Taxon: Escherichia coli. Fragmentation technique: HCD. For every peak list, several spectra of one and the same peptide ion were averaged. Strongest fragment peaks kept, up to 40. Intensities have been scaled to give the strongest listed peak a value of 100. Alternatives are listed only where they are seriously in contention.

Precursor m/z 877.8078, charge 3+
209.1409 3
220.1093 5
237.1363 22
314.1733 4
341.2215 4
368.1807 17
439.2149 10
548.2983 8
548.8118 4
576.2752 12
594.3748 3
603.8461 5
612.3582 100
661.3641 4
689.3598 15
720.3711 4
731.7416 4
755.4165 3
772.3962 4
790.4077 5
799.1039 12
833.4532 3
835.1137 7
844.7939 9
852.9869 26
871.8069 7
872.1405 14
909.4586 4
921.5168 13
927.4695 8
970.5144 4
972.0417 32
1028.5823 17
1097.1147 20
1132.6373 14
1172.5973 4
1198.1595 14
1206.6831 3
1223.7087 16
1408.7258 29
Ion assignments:
  209.1409 a2
  220.1093 b4++
  237.1363 b2
  341.2215 y3
  368.1807 b3
  439.2149 b4
  576.2752 b5
  594.3748 y5
  603.8461 y11-NH3++
  612.3582 y11++
  661.3641 y12-NH3++
  689.3598 b6
  755.4165 y21+++
  772.3962 b7-H2O
  790.4077 b7
  799.1039 y22+++
  844.7939 y23+++
  852.9869 y16++
  871.8069 prec-H2O+++
  872.1405 prec-NH3+++
  909.4586 b8-H2O
  921.5168 y17++
  927.4695 b8
  972.0417 y18++
  1028.5823 y19++
  1097.1147 y20++
  1132.6373 y21++
  1198.1595 y22++
  1206.6831 y11-NH3
  1223.7087 y11
  1408.7258 b13
Proposed sequence: VHMAHITHPLVGDPVYGGRPRPPK
Conf.: fairly high
Other candidates: none
PTMs: none
Chemical formula: C119H187N37O29S
Calculated mass: 2630.4016 Da
Explained intensity: 91%
Cleavages seen: 11 of 23
Species: Escherichia coli
Order not shown by the fragments: P9-D13, P14-R19, P20-R21, P22-K24